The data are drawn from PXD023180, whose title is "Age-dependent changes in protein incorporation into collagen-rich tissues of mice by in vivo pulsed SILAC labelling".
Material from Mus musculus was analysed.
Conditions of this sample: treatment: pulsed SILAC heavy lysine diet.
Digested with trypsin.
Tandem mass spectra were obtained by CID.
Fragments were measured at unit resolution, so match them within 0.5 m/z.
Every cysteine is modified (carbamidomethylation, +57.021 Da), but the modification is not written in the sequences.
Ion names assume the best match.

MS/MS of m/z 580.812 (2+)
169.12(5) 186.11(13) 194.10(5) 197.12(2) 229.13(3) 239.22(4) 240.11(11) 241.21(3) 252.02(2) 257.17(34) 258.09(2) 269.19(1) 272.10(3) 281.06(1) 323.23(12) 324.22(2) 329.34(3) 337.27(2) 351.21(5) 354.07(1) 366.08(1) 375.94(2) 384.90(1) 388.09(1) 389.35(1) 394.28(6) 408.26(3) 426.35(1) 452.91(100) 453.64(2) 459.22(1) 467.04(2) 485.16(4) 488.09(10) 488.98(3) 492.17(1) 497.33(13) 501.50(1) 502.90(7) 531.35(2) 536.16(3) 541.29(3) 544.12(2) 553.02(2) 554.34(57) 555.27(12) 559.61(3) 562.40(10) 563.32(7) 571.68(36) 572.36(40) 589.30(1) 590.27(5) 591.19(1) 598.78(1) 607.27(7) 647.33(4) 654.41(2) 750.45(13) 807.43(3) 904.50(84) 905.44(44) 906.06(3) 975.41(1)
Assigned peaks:
272.10 → y2 +PR
329.34 → y3 +G
497.33 → y5 +PA
554.34 → y6 +G
750.45 → y8 +PV
807.43 → y9 +G
904.50 → y10 +P
452.91 → y10^2+
488.09 → y11^2+ +A
186.11 → b2 +QG
257.17 → b3 +A
607.27 → b7
169.12 → b2-NH3
239.22 → b3-H2O
240.11 → b3-NH3
337.27 → b4-NH3
394.28 → b5-NH3
590.27 → b7-NH3
647.33 → b8-NH3
229.13 → a3
571.68 → p-H2O^2+
555.27 → y6 M+1
591.19 → b7-NH3 M+1
905.44 → y10 M+1
First choice: QGAPGPVGPAGPR
How sure: 0.99
Share of listed intensity explained: 76%
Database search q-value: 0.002
Species: Mus musculus
Residues whose order the peaks leave open: Q1-G2, P6-V7, P9-A10, P12-R13